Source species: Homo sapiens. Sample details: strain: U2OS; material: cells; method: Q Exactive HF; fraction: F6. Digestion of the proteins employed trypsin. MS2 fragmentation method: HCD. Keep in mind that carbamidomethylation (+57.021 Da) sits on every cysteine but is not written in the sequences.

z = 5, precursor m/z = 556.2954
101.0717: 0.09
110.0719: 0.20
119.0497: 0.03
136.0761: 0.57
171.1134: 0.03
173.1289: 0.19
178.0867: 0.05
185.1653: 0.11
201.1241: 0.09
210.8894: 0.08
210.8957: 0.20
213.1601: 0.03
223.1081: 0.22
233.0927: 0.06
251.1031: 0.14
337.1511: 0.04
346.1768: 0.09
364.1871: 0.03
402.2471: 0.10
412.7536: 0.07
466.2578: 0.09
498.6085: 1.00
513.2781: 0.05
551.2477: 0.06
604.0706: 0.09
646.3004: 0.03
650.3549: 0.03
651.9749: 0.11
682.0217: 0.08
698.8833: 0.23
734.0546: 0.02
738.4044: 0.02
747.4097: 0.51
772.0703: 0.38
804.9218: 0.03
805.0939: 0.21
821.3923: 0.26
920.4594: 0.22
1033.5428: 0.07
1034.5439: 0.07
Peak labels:
* 498.6085 = y14+++
* 136.0761 = imm Y
* 747.4097 = y14++
* 772.0703 = y22+++
* 698.8833 = y13++
* 223.1081 = a2
* 805.0939 = y23+++
* 110.0719 = imm H
* 173.1289 = internal SL-CO
* 251.1031 = b2
* 185.1653 = internal LV-CO
* 346.1768 = b3-H2O
* 466.2578 = y13+++
* 201.1241 = internal SL
* 682.0217 = y20+++
* 551.2477 = internal PPGPSD
* 233.0927 = b2-H2O
* 213.1601 = internal LV
* 650.3549 = y12++
* 364.1871 = b3
* 804.9218 = y15++
* 171.1134 = internal AV
* 734.0546 = y21+++
* 738.4044 = y14-H2O++
Possible sequences:
1. YSLVNRPPGPSDPPADHAVRPLHGAR picked at isotope +1 (probable)
2. YSLVN(+0.98)RPPGPSDPPADHAVRPLHGAR (outside chance)
PTMs: none
Elemental formula: C122H190N40O35
Cleavages seen: 9 of 25
Neutral mass: 2776.441 Da (M+1 peak)
Order taken from the database: Y1-S2, P7-S11, A15-R26